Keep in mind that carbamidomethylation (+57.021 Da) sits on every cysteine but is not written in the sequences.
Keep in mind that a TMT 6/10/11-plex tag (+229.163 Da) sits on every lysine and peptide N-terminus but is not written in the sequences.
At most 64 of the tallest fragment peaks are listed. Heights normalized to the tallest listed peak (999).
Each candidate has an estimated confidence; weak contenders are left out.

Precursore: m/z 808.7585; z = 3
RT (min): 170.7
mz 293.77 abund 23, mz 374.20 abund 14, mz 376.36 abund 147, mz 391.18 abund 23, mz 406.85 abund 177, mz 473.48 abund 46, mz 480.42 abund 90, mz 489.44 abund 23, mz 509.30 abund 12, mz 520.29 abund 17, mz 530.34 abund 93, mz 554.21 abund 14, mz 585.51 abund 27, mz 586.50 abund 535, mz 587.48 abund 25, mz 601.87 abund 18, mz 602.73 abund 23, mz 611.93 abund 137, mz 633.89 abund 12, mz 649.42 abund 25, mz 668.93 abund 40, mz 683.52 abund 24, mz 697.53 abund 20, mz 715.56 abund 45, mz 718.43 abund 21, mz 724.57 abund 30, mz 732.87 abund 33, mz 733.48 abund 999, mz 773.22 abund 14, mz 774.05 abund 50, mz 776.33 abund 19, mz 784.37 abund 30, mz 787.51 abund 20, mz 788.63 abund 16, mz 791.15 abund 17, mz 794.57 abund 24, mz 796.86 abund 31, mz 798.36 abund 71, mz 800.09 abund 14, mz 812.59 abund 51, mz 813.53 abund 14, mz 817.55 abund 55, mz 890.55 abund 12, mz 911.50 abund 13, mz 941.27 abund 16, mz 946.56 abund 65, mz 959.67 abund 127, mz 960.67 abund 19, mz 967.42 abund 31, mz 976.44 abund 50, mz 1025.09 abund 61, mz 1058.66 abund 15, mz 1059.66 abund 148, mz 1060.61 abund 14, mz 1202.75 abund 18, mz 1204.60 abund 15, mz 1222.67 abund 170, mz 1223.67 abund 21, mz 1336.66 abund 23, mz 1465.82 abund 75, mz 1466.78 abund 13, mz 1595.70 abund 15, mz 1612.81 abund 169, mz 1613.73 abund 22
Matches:
1. Q[Deamidated]ETEVELYNEFPEPIK	95%
Precursor mass error: +0.9 ppm | Bond coverage: 12 of 15 | Protein match: Ras-related protein Rab-7a (RAB7A, P51149) | Measured neutral mass: 2423.254 Da | Residues the ladder does not order: Q1-E4
Labelled peaks: 733.48 b10++, 586.50 y3, 406.85 y5++, 1222.67 b8, 1612.81 b11, 1059.66 b7, 376.36 y1, 611.93 b8++, 959.67 y6, 530.34 b7++, 480.42 y6++, 1465.82 b10, 946.56 b6, 817.55 b5, 812.59 y5, 715.56 y4, 668.93 b9++, 724.57 b10-H2O++, 587.48 y3 M+1, 794.57 y5-H2O, 683.52 y9++, 489.44 y2, 293.77 y3++, 1336.66 b9, 1613.73 b11 M+1, 1223.67 b8 M+1, 718.43 b4, 697.53 y4-H2O, 960.67 y6 M+1, 1202.75 y8, 813.53 y5 M+1, 1060.61 b7 M+1, 1466.78 b10 M+1

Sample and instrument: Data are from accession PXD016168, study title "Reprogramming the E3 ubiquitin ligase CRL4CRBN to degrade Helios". The origin of the sample is Homo sapiens. Recorded for this sample: run type: fraction series; strain: Jurkat; material: cells; health: T-cell acute lymphoblastic leukemia cell line; time: 4 hours; tmt channels: vehicle (DMSO) x3, ALV1 1 µM, ALV2 1 µM; fraction: 12. Protein digestion was performed with trypsin. Spectra from Orbitrap Fusion Lumos, fragmentation method CID. The fragment scans are low resolution (about ±0.5 m/z).